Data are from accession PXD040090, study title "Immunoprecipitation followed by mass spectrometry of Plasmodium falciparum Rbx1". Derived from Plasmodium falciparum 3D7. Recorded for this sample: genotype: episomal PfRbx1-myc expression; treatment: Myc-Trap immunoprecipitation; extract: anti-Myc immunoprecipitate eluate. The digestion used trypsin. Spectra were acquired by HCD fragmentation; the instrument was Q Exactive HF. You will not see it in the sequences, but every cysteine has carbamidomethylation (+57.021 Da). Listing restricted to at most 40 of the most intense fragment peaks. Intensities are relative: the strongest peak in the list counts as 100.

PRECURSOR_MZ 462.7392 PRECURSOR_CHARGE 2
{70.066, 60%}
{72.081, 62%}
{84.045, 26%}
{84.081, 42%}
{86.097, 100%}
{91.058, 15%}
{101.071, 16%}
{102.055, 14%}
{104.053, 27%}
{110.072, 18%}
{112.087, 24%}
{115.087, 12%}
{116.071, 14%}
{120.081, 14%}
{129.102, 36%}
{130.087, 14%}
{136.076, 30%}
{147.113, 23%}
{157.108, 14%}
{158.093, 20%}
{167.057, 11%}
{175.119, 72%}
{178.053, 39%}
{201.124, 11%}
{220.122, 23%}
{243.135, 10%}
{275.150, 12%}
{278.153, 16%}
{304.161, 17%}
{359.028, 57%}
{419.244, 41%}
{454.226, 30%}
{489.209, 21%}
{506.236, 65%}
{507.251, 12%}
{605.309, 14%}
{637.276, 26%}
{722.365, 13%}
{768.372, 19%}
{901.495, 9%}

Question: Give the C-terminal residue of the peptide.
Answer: Arginine (R).

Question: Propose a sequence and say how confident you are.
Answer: RYADMLR (very strong)

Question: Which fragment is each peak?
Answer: 175.119 [y1+], 419.244 [y3+], 605.309 [y5+], 768.372 [y6+], 506.236 [b4+], 637.276 [b5+], 157.108 [y1-H2O+], 158.093 [y1-NH3+], 489.209 [b4-NH3+], 454.226 [parent-NH3++], 86.097 [immonium L/I], 104.053 [immonium M], 112.087 [immonium R-NH3], 136.076 [immonium Y]

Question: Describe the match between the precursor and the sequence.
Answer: From the calculated m/z, 462.7396, an error of -0.9 ppm follows.

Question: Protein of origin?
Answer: Malate:quinone oxidoreductase (PF3D7_0616800, C6KT09), residues 141 to 147.

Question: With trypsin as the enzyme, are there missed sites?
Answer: 1 altogether: after R1.

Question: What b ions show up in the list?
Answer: b4 and b5.